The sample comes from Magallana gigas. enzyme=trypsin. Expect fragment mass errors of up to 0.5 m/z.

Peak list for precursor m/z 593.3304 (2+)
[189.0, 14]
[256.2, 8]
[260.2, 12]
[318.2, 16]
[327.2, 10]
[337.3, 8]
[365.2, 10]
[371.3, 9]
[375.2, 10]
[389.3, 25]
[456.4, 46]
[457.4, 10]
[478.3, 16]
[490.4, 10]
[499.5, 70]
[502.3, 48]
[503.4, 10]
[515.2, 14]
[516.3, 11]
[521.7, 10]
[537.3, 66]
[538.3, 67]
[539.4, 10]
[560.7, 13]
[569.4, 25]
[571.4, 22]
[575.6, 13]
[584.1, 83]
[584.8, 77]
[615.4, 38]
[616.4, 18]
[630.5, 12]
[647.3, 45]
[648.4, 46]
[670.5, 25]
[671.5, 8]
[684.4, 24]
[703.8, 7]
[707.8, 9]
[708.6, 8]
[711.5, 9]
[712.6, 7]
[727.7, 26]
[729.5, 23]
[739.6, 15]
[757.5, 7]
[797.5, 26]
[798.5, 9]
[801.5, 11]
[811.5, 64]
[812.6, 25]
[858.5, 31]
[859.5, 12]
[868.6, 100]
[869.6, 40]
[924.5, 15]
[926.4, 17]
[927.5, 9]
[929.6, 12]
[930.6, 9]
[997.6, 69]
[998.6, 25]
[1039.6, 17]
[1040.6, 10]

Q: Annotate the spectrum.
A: 260.2 y2, 389.3 y3, 502.3 y4, 615.4 y5, 811.5 y7, 868.6 y8, 997.6 y9, 499.5 y9(2+), 189.0 b2, 318.2 b3, 375.2 b4, 571.4 b6, 684.4 b7, 797.5 b8, 926.4 b9, 1039.6 b10, 584.1 precursor-H2O(2+), 503.4 y4+i, 616.4 y5+i, 798.5 b8+i, 812.6 y7+i, 869.6 y8+i, 927.5 b9+i, 998.6 y9+i, 1040.6 b10+i

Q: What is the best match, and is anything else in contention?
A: GMEGPVLLEIK
Match confidence: 99%

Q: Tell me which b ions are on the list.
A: b2, b3, b4, b6, b7, b8, b9 and b10.

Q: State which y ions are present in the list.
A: y2, y3, y4, y5, y7, y8 and y9.

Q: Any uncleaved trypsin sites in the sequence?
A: Count: 0.